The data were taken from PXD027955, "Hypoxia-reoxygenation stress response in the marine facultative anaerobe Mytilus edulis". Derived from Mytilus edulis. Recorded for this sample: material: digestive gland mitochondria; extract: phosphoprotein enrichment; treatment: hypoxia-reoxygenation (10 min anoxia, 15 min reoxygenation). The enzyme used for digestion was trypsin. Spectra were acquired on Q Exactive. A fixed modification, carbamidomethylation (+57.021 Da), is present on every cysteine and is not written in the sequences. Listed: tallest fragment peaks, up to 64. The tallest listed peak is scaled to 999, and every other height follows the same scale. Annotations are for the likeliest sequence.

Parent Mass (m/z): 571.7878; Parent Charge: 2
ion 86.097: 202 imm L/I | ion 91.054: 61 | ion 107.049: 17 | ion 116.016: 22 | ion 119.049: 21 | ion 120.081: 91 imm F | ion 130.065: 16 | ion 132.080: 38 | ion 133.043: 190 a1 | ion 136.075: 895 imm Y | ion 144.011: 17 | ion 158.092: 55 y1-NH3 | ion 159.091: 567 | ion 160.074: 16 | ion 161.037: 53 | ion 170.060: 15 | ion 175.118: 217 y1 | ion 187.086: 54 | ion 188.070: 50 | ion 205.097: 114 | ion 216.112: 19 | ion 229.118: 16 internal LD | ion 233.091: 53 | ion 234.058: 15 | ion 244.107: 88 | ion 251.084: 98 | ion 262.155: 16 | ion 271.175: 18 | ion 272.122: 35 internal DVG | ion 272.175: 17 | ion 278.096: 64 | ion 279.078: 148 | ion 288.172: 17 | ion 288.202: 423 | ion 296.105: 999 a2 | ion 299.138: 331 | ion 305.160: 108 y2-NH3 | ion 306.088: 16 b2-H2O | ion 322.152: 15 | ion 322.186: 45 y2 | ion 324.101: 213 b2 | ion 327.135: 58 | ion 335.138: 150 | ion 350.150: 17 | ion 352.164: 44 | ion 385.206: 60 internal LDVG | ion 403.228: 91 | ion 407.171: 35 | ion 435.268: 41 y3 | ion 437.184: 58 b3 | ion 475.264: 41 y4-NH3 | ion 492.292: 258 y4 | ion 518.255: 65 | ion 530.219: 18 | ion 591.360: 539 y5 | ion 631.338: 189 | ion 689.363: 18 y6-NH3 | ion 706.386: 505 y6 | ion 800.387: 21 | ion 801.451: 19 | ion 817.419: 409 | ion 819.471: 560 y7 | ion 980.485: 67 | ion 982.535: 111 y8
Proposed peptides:
1. CYLDVGLFR, 99%
Molecular formula: C52H79N13O14S
Precursor mass error: +1.8 ppm
From protein: RP-L5e (MEDL_49987, A0A8S3U208)
Position in protein: 48-56
Measured neutral mass: 1141.561 Da
Further peaks fit a co-eluting peptide: YYWLDDIR (2+, m/z 572.28): 288.202 = y2 | 327.135 = b2 | 403.228 = y3 | 518.255 = y4 | 631.338 = y5 | 817.419 = y6 | 980.485 = y7